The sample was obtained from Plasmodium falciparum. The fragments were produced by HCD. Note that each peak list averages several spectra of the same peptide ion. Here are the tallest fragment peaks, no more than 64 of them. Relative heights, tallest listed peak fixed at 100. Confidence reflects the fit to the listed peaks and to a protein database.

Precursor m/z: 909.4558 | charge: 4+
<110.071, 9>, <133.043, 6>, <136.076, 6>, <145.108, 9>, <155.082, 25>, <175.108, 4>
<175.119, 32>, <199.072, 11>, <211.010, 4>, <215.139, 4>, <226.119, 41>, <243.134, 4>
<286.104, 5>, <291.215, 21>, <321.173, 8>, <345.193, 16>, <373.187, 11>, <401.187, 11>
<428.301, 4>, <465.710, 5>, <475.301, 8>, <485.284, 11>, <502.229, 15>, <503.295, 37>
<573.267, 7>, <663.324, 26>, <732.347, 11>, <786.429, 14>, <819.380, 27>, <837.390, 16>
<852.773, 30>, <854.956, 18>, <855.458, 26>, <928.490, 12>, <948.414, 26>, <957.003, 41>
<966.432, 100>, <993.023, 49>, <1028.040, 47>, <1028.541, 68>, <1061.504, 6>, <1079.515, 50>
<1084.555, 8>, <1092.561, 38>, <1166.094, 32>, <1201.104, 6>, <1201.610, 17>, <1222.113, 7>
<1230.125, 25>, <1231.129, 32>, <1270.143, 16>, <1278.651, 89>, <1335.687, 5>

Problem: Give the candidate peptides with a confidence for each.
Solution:
  [iTRAQ4plex]-SGTIC[Carbamidomethyl]SSELPGAFEAAGFHLNEHLYNMIIRR 0.99

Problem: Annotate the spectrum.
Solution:
| m/z | ion |
|---|---|
| 175.119 | y1 |
| 786.429 | y12++ |
| 854.956 | y13++ |
| 928.490 | y14++ |
| 957.003 | y15++ |
| 1028.040 | y17++ |
| 1092.561 | y18++ |
| 1166.094 | y19++ |
| 1201.610 | y20++ |
| 1230.125 | y21++ |
| 1278.651 | y22++ |
| 852.773 | y22+++ |
| 503.295 | b4 |
| 663.324 | b5 |
| 837.390 | b7 |
| 966.432 | b8 |
| 1079.515 | b9 |
| 485.284 | b4-H2O |
| 732.347 | b6-H2O |
| 819.380 | b7-H2O |
| 948.414 | b8-H2O |
| 1061.504 | b9-H2O |
| 475.301 | a4 |
| 155.082 | internal PG |
| 215.139 | internal TI |
| 226.119 | internal PGA |
| 243.134 | internal EL |
| 373.187 | internal PGAF |
| 502.229 | internal PGAFE |
| 573.267 | internal PGAFEA |
| 110.071 | imm(H) |
| 133.043 | imm(C(cam)) |
| 136.076 | imm(Y) |
| 145.108 | intact tag |
| 855.458 | y13++ M+1 |
| 1028.541 | y17++ M+1 |

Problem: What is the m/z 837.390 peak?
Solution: m/z 837.390 is labelled b7, which refers to the first 7 residues (SGTICSS), charge 1+.

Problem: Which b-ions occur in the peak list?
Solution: b4, b5, b7, b8 and b9.